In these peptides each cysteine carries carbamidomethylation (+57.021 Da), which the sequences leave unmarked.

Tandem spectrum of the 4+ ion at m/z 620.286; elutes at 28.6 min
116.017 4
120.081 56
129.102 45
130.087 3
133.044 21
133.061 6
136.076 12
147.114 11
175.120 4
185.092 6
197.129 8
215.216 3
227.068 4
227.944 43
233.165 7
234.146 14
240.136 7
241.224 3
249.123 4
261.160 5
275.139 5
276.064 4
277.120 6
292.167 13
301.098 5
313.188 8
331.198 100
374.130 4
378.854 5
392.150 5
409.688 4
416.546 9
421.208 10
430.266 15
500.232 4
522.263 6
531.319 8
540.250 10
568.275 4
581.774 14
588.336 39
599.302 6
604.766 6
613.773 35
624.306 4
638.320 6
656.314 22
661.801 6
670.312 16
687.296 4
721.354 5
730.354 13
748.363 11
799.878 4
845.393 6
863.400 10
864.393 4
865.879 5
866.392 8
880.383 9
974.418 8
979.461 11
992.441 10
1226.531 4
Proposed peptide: YKETAQKDDM(ox)IFEDCGTVPSK
Estimated confidence: almost certain, 99%
Modifications: oxidation on M10; Theoretical neutral mass: 2477.1090 Da; Observed mass: 2477.115 Da; Order not fixed by the main ion series: Y1-K2, A5-Q6, K7-D9
Assignments: 120.081 [immonium F] | 129.102 [y1-H2O] | 130.087 [y1-NH3] | 133.044 [immonium C(cam)] | 136.076 [immonium Y] | 147.114 [y1] | 185.092 [internal PS] | 197.129 [internal VP] | 233.165 [internal IF-CO] | 234.146 [y2] | 249.123 [internal FE-CO] | 261.160 [internal IF] | 275.139 [b2-NH3] | 276.064 [internal DC] | 277.120 [internal FE] | 292.167 [b2] | 313.188 [y3-H2O] | 331.198 [y3] | 421.208 [b3] | 430.266 [y4] | 522.263 [b4] | 531.319 [y5] | 540.250 [b9²⁺] | 588.336 [y6] | 604.766 [b10-H2O²⁺] | 613.773 [b10²⁺] | 661.801 [b11-NH3²⁺] | 670.312 [b11²⁺] | 721.354 [b6] | 730.354 [y7-H2O] | 748.363 [y7] | 845.393 [y8-H2O] | 863.400 [y8] | 865.879 [b14²⁺] | 974.418 [b16²⁺] | 992.441 [y9] | 1226.531 [b10]

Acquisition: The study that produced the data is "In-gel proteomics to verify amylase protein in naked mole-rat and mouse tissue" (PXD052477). Organisms in this study: Mus musculus and Heterocephalus glaber. Conditions of this sample: extract: in-gel tryptic digest. Peptides were generated by digestion with trypsin. MS/MS on Orbitrap Exploris 480, fragmentation by HCD.